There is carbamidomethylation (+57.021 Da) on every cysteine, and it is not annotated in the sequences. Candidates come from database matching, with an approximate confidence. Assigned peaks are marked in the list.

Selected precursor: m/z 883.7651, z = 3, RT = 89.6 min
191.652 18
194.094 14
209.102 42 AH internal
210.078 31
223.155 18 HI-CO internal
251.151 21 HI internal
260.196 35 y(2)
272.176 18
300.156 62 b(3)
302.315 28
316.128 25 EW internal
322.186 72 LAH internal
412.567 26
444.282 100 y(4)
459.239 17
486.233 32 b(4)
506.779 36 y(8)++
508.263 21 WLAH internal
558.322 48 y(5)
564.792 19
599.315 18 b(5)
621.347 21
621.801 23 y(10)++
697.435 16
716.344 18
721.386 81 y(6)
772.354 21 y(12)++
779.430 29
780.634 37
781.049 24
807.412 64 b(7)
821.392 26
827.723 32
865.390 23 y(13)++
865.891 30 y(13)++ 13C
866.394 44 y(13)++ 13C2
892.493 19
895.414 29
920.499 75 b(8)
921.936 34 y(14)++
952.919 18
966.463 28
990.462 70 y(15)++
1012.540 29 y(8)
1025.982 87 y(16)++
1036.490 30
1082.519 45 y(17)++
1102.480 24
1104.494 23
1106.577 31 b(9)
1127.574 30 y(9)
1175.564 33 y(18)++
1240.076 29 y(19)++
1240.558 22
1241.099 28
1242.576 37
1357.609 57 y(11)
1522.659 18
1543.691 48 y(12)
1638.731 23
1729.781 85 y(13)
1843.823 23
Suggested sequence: GLEWLAHIWWDDDKYYNP(ox)ALK (confidence 75%)
Measured neutral mass: 2648.273 Da

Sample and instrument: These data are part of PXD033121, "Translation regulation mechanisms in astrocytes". Sample species: Mus musculus. Enzyme used for proteolysis: trypsin. MS instrument: Q Exactive HF | fragmentation: HCD.